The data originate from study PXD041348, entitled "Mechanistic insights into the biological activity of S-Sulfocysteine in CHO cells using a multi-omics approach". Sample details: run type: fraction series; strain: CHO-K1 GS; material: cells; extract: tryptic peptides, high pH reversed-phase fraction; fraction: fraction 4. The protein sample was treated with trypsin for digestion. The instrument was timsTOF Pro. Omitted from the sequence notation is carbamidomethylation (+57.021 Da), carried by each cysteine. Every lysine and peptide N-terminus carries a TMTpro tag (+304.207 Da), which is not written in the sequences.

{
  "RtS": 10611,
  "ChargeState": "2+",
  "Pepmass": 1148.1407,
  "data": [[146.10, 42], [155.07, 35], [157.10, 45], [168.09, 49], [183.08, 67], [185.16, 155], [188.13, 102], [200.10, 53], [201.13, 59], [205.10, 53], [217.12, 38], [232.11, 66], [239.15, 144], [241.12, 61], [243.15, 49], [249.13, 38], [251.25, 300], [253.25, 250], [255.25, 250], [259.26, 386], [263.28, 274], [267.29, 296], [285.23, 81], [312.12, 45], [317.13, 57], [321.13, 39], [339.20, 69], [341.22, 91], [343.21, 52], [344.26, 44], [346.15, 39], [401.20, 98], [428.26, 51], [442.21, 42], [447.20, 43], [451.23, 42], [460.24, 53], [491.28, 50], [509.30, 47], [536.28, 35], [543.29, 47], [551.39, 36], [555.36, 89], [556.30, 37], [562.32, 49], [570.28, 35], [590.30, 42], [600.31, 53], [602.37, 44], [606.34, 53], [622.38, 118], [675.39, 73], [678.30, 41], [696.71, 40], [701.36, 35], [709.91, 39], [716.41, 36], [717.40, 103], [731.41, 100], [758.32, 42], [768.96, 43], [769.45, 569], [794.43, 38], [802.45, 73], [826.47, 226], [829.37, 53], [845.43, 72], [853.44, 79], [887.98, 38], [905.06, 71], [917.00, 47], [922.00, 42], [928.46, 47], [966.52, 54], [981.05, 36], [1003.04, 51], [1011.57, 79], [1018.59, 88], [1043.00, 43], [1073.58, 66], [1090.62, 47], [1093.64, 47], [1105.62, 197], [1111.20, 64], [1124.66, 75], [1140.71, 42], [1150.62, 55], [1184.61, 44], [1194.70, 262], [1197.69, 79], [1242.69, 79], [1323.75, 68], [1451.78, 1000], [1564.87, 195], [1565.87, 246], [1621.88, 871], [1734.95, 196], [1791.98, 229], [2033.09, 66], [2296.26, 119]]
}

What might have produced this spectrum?
* GFLFGPSLAQELGLGCVLI | 0.99

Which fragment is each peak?
1451.78 [b11], 1621.88 [b13], 769.45 [b4], 1194.70 [b9], 1565.87 [b12 iso1], 1791.98 [b15], 826.47 [b5], 1105.62 [b8-H2O], 1734.95 [b14], 1564.87 [b12], 622.38 [b3], 731.41 [y7], 2033.09 [b17-H2O], 509.30 [b2], 344.26 [y3]

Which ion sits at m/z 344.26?
The ion at m/z 344.26 is y3, corresponding to the last 3 residues (VLI), charge 1+.

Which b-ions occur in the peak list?
b2, b3, b4, b5, b9, b11, b12, b13, b14 and b15.

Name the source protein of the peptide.
Adenine phosphoribosyltransferase (APRT, P47952), residues 68 to 86; it is shared, with other genes numbering 1.